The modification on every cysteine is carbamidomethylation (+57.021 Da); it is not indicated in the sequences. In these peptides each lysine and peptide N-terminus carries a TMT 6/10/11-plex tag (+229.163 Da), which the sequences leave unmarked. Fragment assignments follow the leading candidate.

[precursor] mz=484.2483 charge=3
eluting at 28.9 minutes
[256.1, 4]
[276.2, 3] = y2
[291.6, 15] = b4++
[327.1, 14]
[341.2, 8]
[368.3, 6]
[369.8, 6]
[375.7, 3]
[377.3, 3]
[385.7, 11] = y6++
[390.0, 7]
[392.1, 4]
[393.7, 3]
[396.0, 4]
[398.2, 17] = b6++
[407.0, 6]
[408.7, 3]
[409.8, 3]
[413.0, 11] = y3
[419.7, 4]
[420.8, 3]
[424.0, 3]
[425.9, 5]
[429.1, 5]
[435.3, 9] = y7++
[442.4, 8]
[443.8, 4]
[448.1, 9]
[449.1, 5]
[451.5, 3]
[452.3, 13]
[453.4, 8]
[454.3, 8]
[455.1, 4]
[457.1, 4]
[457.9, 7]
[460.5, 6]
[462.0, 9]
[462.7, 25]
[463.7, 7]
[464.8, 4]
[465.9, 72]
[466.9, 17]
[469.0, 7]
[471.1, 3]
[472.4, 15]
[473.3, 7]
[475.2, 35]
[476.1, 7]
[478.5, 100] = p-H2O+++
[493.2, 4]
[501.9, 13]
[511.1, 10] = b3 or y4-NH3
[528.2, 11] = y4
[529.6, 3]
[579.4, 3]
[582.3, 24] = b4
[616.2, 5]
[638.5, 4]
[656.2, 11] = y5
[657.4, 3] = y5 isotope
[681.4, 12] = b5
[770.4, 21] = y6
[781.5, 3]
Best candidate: HSGAVNQDHTR
Confidence in the match: almost certain, 99%
Chemical formula: C56[13C]4H96N21[15N]O20; Monoisotopic mass: 1449.7276 Da; Precursor mass error: -3.1 ppm; Share of listed intensity explained: 39%; Order not shown by the fragments: H1-A4, T10-R11

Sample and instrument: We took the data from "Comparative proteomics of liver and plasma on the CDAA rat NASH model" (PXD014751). This sample is of Rattus norvegicus origin. Recorded for this sample: strain: Han Wistar (RjHan:WI); time: 12 weeks on diet; diet: CDAA and CSAA animals mixed in one TMT plex. Digestion was done with trypsin. The measurements used Orbitrap Fusion Lumos as the mass spectrometer and CID for fragmentation. Fragment m/z values are accurate only to about 0.5.